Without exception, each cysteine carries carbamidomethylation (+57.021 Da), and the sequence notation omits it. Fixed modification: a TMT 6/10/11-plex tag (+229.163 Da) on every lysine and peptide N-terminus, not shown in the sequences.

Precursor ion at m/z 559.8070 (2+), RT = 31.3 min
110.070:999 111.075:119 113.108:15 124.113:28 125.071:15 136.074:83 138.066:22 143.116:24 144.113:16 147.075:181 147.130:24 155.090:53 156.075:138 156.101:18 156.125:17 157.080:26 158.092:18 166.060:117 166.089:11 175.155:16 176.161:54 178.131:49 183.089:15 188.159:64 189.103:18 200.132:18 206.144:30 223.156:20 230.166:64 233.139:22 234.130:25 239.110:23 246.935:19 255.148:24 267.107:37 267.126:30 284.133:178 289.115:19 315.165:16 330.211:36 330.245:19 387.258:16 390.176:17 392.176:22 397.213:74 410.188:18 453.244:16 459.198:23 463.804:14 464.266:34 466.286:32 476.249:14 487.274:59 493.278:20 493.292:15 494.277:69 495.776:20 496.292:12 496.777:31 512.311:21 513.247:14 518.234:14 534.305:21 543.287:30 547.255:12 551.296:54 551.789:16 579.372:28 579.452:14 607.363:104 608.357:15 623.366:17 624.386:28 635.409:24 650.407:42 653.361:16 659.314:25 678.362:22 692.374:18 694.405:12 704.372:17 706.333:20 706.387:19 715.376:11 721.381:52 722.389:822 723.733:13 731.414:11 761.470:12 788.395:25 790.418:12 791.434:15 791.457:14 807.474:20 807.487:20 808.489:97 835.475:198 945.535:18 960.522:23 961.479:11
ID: TYLDIHQ (confidence 0.98)
PTMs: only the fixed ones
Chemical formula: C48[13C]4H80N11[15N]O15
Cleavages seen: 6 of 6
Termini: one end was not made by the enzyme
Fragment ions:
imm(H): 110.070
imm(Y): 136.074
y1: 147.075
y2-NH3: 267.107
y2: 284.133
y3: 397.213
a2: 466.286
b2: 494.277
precursor-NH3^2+: 551.296
a3: 579.372
b3: 607.363
b4-H2O: 704.372
b4: 722.389
y6: 788.395
a5: 807.474
b5: 835.475

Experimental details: The proteins underwent trypsin digestion.